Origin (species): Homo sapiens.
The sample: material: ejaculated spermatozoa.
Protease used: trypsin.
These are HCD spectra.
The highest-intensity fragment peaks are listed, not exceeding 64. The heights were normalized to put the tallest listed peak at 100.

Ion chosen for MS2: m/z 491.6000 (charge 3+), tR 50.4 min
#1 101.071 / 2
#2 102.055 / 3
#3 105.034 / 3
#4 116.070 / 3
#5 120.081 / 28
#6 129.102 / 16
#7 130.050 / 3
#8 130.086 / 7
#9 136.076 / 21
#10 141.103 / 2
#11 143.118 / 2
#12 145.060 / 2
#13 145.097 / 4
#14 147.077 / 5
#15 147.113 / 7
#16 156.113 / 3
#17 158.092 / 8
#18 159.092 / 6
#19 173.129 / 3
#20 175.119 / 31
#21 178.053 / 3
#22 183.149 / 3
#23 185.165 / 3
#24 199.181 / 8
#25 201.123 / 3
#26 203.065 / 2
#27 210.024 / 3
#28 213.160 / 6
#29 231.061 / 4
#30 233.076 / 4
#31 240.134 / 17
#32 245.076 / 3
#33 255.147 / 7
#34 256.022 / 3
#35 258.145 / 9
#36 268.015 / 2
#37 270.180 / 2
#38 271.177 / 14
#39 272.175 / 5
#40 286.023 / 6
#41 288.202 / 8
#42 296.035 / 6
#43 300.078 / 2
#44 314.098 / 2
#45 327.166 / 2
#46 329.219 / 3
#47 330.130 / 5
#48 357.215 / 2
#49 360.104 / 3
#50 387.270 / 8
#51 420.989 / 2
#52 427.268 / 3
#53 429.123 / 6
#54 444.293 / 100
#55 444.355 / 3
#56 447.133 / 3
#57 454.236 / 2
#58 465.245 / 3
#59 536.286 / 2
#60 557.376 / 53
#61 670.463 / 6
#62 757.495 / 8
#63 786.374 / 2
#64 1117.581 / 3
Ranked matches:
  GSLVDDESLIGVLR (90%)
Monoisotopic mass: 1471.7882 Da
Precursor mass error: -6.8 ppm
Bond coverage: 10 of 13
Measured neutral mass: 1471.778 Da
Order taken from the database: G1-S2, D5-E7
Identified fragments: 102.06 -> imm(E), 145.06 -> b2, 158.09 -> y1-NH3, 173.13 -> int(SL-CO), 175.12 -> y1, 185.17 -> int(LV-CO), 201.12 -> int(SL), 203.07 -> int(DD-CO), 213.16 -> int(LV), 231.06 -> int(DD), 240.13 -> b3-H2O, 245.08 -> int(DE), 258.15 -> b3, 270.18 -> int(IGV), 271.18 -> y2-NH3, 288.20 -> y2, 329.22 -> a4, 330.13 -> int(VDD), 357.22 -> b4, 360.10 -> int(DDE), 387.27 -> y3, 427.27 -> y4-NH3, 444.29 -> y4, 447.13 -> int(DDES), 454.24 -> b5-H2O, 557.38 -> y5, 670.46 -> y6, 757.50 -> y7